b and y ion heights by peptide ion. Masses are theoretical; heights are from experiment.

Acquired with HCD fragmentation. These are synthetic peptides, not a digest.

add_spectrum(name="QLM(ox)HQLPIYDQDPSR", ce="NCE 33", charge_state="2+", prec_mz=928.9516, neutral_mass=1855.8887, x=[175.1190, 242.1499, 359.2037, 389.1853, 474.2307, 526.2442, 602.2892, 654.3028, 717.3162, 734.8626, 767.3868, 808.3803, 880.3795, 993.4636, 1090.5164, 1203.6005, 1331.6591, 1468.7179], intensity=[10, 6, 100, 4, 3, 11, 18, 8, 8, 5, 9, 3, 9, 2, 77, 27, 10, 7], assignment=["y1", "b2", "y3", "b3", "y4", "b4", "y5", "b5", "y6", "y12 2+", "b6", "y13 2+", "y7", "y8", "y9", "y10", "y11", "y12"])

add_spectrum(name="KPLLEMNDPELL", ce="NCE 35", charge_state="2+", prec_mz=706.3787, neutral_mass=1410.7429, x=[132.1019, 226.1550, 245.1860, 339.2391, 452.3231, 519.7681, 581.3657, 584.2894, 712.4062, 826.4492, 941.4761, 1038.5288, 1167.5714, 1280.6555], intensity=[16, 7, 47, 13, 22, 5, 21, 7, 14, 15, 100, 5, 79, 4], assignment=["y1", "b2", "y2", "b3", "b4", "b9 2+", "b5", "b10 2+", "b6", "b7", "b8", "b9", "b10", "b11"])

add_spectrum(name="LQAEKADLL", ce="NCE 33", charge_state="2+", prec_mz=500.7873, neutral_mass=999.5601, x=[132.1019, 242.1499, 245.1860, 313.1870, 378.6980, 435.2400, 559.3450, 570.3246, 641.3617, 688.3876, 756.3887, 759.4247, 869.4727, 887.4833], intensity=[39, 67, 16, 12, 4, 40, 31, 2, 5, 16, 27, 100, 14, 19], assignment=["y1", "b2", "y2", "b3", "b7 2+", "b8 2+", "y5", "b5", "b6", "y6", "b7", "y7", "b8", "y8"])

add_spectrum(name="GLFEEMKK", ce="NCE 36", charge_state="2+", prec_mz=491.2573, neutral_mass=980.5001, x=[147.1128, 171.1128, 275.2078, 318.1812, 406.2483, 462.7466, 535.2908, 664.3334, 811.4019], intensity=[28, 30, 53, 5, 36, 1, 51, 72, 100], assignment=["y1", "b2", "y2", "b3", "y3", "y7 2+", "y4", "y5", "y6"])